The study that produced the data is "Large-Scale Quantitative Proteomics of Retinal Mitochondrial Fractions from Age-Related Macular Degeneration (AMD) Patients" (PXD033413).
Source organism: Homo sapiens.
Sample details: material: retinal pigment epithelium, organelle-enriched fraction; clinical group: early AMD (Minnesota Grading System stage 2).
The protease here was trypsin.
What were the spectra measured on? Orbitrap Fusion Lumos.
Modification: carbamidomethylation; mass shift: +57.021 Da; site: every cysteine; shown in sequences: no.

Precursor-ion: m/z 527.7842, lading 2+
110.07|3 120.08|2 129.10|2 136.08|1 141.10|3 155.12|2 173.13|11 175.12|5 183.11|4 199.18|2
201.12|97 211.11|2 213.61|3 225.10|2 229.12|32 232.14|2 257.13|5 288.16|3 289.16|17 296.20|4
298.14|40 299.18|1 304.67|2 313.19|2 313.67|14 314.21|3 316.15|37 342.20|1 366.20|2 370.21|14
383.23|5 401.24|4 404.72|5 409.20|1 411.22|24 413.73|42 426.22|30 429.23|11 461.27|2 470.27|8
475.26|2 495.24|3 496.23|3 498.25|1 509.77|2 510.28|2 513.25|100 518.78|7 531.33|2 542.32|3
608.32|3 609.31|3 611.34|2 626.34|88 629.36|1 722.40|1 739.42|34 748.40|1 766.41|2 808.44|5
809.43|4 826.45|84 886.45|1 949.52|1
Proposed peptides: {"DLSLLSHGGR": "99%"}
Backbone bonds with an ion: 9 of 9 | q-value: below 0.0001 | Organism: Homo sapiens | Measured neutral mass: 1053.554 Da | Residues the ladder does not order: none
Annotation: y1 = 175.12, y2 = 232.14, y3 = 289.16, y4 = 426.22, y5 = 513.25, y5++ = 257.13, y6 = 626.34, y6++ = 313.67, y7 = 739.42, y7++ = 370.21, y8 = 826.45, y8++ = 413.73, y9++ = 470.27, b2 = 229.12, b3 = 316.15, b4 = 429.23, b5 = 542.32, b6 = 629.36, b7 = 766.41, y4-NH3 = 409.20, y5-H2O = 495.24, y5-NH3 = 496.23, y6-H2O = 608.32, y6-NH3 = 609.31, y6-H2O++ = 304.67, y7-NH3 = 722.40, y8-H2O = 808.44, y8-NH3 = 809.43, y8-H2O++ = 404.72, y9-H2O++ = 461.27, b2-H2O = 211.11, b3-H2O = 298.14, b4-H2O = 411.22, b6-H2O = 611.34, b7-H2O = 748.40, a2 = 201.12, a3 = 288.16, a4 = 401.24, precursor-H2O++ = 518.78, internal-SH = 225.10, internal-LSL-H2O = 296.20, internal-LSL = 314.21, immonium H = 110.07